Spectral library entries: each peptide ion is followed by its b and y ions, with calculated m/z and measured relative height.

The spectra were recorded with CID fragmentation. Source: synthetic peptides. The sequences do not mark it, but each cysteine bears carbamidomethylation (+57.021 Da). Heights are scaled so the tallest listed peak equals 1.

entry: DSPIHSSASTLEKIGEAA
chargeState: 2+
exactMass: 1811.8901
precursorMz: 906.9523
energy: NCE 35
ions:
- [300.119, 0.029, "b3"]
- [347.156, 0.015, "y4"]
- [413.203, 0.025, "b4"]
- [460.240, 0.090, "y5"]
- [466.258, 0.002, "y9 2+"]
- [492.225, 0.013, "b10 2+"]
- [545.293, 0.022, "y11 2+"]
- [550.262, 0.199, "b5"]
- [588.335, 0.221, "y6"]
- [613.288, 0.028, "b12 2+"]
- [632.325, 0.056, "y13 2+"]
- [637.294, 0.150, "b6"]
- [677.336, 0.092, "b13 2+"]
- [700.854, 0.479, "y14 2+"]
- [717.378, 0.218, "y7"]
- [733.878, 0.479, "b14 2+"]
- [757.396, 0.057, "y15 2+"]
- [762.389, 0.198, "b15 2+"]
- [795.363, 0.253, "b8"]
- [805.923, 0.651, "y16 2+"]
- [826.910, 0.540, "b16 2+"]
- [830.462, 0.168, "y8"]
- [849.439, 0.854, "y17 2+"]
- [862.429, 1.000, "b17 2+"]
- [882.395, 0.156, "b9"]
- [931.509, 0.120, "y9"]
- [983.443, 0.066, "b10"]
- [1018.542, 0.248, "y10"]
- [1089.579, 0.184, "y11"]
- [1096.527, 0.201, "b11"]
- [1176.611, 0.221, "y12"]
- [1225.570, 0.679, "b12"]
- [1263.643, 0.468, "y13"]
- [1353.664, 0.169, "b13"]
- [1400.702, 0.146, "y14"]
- [1466.749, 0.036, "b14"]
- [1513.786, 0.016, "y15"]
- [1523.770, 0.019, "b15"]
- [1610.838, 0.007, "y16"]
- [1652.813, 0.002, "b16"]

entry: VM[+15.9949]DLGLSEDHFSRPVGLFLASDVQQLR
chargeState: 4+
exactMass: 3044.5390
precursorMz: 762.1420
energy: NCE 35
ions:
- [247.111, 0.039, "b2"]
- [288.203, 0.064, "y2"]
- [322.198, 0.028, "y5 2+"]
- [362.138, 0.068, "b3"]
- [379.711, 0.008, "y6 2+"]
- [416.262, 0.165, "y3"]
- [423.227, 0.036, "y7 2+"]
- [458.746, 0.056, "y8 2+"]
- [475.222, 0.046, "b4"]
- [515.288, 0.027, "y9 2+"]
- [532.244, 0.016, "b5"]
- [534.252, 0.011, "b14 3+"]
- [544.320, 0.506, "y4"]
- [557.248, 0.022, "b10 2+"]
- [567.275, 0.004, "b15 3+"]
- [586.282, 0.012, "b16 3+"]
- [623.977, 0.096, "b17 3+"]
- [643.389, 0.374, "y5"]
- [645.027, 0.068, "y17 3+"]
- [645.328, 0.068, "b6"]
- [645.364, 0.068, "y11 2+"]
- [673.000, 0.587, "b18 3+"]
- [674.298, 0.050, "b12 2+"]
- [690.713, 0.016, "y18 3+"]
- [710.694, 0.739, "b19 3+"]
- [723.409, 0.058, "y13 2+"]
- [732.360, 0.023, "b7"]
- [734.373, 0.675, "b20 3+"]
- [752.348, 0.075, "b13 2+"]
- [758.416, 0.030, "y6"]
- [771.936, 0.039, "y14 2+"]
- [772.069, 0.039, "y20 3+"]
- [800.875, 0.057, "b14 2+"]
- [801.080, 0.057, "y21 3+"]
- [801.727, 0.265, "b22 3+"]
- [834.749, 0.188, "b23 3+"]
- [838.775, 0.023, "y22 3+"]
- [845.448, 0.666, "y7"]
- [849.986, 0.019, "y15 2+"]
- [850.409, 0.042, "b15 2+"]
- [857.782, 0.442, "y23 3+"]
- [861.402, 0.027, "b8"]
- [877.435, 0.161, "b24 3+"]
- [878.920, 0.037, "b16 2+"]
- [893.502, 0.070, "y16 2+"]
- [916.485, 0.407, "y8"]
- [920.122, 0.307, "b25 3+"]
- [933.819, 1.000, "y25 3+"]
- [935.462, 0.307, "b17 2+"]
- [967.036, 0.047, "y17 2+"]
- [976.429, 0.032, "b9"]
- [982.831, 0.315, "y26 3+"]
- [1008.996, 0.879, "b18 2+"]
- [1029.569, 0.083, "y9"]
- [1035.566, 0.025, "y18 2+"]
- [1065.538, 0.541, "b19 2+"]
- [1093.079, 0.023, "y19 2+"]
- [1101.057, 0.263, "b20 2+"]
- [1113.488, 0.004, "b10"]
- [1144.573, 0.037, "b21 2+"]
- [1157.601, 0.016, "y20 2+"]
- [1176.637, 0.019, "y10"]
- [1201.117, 0.014, "y21 2+"]
- [1202.086, 0.356, "b22 2+"]
- [1251.620, 0.091, "b23 2+"]
- [1257.659, 0.009, "y22 2+"]
- [1260.557, 0.008, "b11"]
- [1286.169, 0.003, "y23 2+"]
- [1289.721, 0.007, "y11"]
- [1315.650, 0.011, "b24 2+"]
- [1346.743, 0.003, "y12"]
- [1347.589, 0.003, "b12"]
- [1379.679, 0.004, "b25 2+"]
- [1400.225, 0.002, "y25 2+"]
- [1503.690, 0.002, "b13"]
- [1542.864, 0.003, "y14"]

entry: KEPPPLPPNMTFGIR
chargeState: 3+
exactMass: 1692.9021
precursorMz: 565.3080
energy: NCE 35
ions:
- [173.116, 0.004, "y3 2+"]
- [175.119, 0.010, "y1"]
- [178.102, 0.002, "b3 2+"]
- [226.629, 0.007, "b4 2+"]
- [258.145, 0.018, "b2"]
- [275.155, 0.038, "b5 2+"]
- [288.203, 0.009, "y2"]
- [297.174, 0.004, "y5 2+"]
- [331.697, 0.018, "b6 2+"]
- [345.224, 0.016, "y3"]
- [355.198, 0.023, "b3"]
- [362.694, 0.013, "y6 2+"]
- [380.224, 0.047, "b7 2+"]
- [419.716, 0.009, "y7 2+"]
- [428.750, 0.011, "b8 2+"]
- [452.250, 0.054, "b4"]
- [468.242, 0.033, "y8 2+"]
- [485.771, 0.027, "b9 2+"]
- [492.293, 0.042, "y4"]
- [516.768, 1.000, "y9 2+"]
- [551.292, 0.097, "b10 2+"]
- [573.310, 0.008, "y10 2+"]
- [593.341, 0.040, "y5"]
- [601.816, 0.030, "b11 2+"]
- [662.387, 0.657, "b6"]
- [670.363, 0.043, "y12 2+"]
- [675.350, 0.030, "b12 2+"]
- [703.860, 0.025, "b13 2+"]
- [718.890, 0.108, "y13 2+"]
- [724.381, 0.024, "y6"]
- [759.440, 0.016, "b7"]
- [760.403, 0.034, "b14 2+"]
- [783.411, 0.019, "y14 2+"]
- [838.424, 0.011, "y7"]
- [856.493, 0.004, "b8"]
- [935.477, 0.096, "y8"]
- [970.536, 0.003, "b9"]
- [1032.530, 0.048, "y9"]
- [1101.576, 0.002, "b10"]
- [1145.614, 0.001, "y10"]
- [1202.624, 0.001, "b11"]
- [1339.719, 0.001, "y12"]

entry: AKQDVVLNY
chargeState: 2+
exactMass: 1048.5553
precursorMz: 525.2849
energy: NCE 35
ions:
- [182.081, 0.200, "y1"]
- [200.139, 0.053, "b2"]
- [222.116, 0.003, "b4 2+"]
- [296.124, 0.570, "y2"]
- [328.198, 0.043, "b3"]
- [377.727, 0.017, "b7 2+"]
- [409.208, 0.654, "y3"]
- [434.748, 0.267, "b8 2+"]
- [443.225, 0.065, "b4"]
- [508.277, 1.000, "y4"]
- [542.293, 0.899, "b5"]
- [607.345, 0.040, "y5"]
- [641.362, 0.916, "b6"]
- [722.372, 0.031, "y6"]
- [754.446, 0.802, "b7"]
- [850.430, 0.106, "y7"]
- [868.489, 0.474, "b8"]
- [978.525, 0.004, "y8"]

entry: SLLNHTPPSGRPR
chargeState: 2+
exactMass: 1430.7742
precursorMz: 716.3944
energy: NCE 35
ions:
- [272.172, 0.083, "y2"]
- [314.207, 0.032, "b3"]
- [335.193, 0.033, "y6 2+"]
- [382.208, 0.011, "b7 2+"]
- [383.720, 0.035, "y7 2+"]
- [428.250, 0.020, "b4"]
- [428.273, 0.020, "y3"]
- [434.243, 0.039, "y8 2+"]
- [474.251, 0.008, "b9 2+"]
- [485.294, 0.066, "y4"]
- [502.762, 0.057, "b10 2+"]
- [502.773, 0.057, "y9 2+"]
- [559.794, 0.125, "y10 2+"]
- [565.309, 0.188, "b5"]
- [572.326, 0.075, "y5"]
- [616.336, 0.162, "y11 2+"]
- [629.339, 0.150, "b12 2+"]
- [666.357, 0.632, "b6"]
- [669.379, 0.120, "y6"]
- [763.410, 0.038, "b7"]
- [766.432, 1.000, "y7"]
- [867.480, 0.194, "y8"]
- [947.495, 0.010, "b9"]
- [1004.516, 0.079, "b10"]
- [1004.538, 0.079, "y9"]
- [1160.617, 0.117, "b11"]
- [1257.670, 0.057, "b12"]
- [1344.750, 0.003, "y12"]